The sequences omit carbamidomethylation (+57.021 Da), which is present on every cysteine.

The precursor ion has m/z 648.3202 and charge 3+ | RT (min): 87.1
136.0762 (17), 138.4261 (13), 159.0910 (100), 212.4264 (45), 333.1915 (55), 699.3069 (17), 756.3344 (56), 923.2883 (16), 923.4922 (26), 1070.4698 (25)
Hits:
* RYESYGWQVQVVDWK | probable
Modifications: none
Chemical formula: C91H127N23O25
Calculated mass: 1941.9373 Da
Mass error: +0.7 ppm
Bonds covered: 4 of 14
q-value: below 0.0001
Ion assignments: imm. Y at 136.0762, imm. W at 159.0910, y2 at 333.1915, b5 at 699.3069, b6 at 756.3344, b8 at 1070.4698

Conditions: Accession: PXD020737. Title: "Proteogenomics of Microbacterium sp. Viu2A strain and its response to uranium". The biological material was derived from Microbacterium sp. Experimental condition: strain: Viu2A. Digest: trypsin. The mass spectrometer used for acquisition was Q Exactive HF.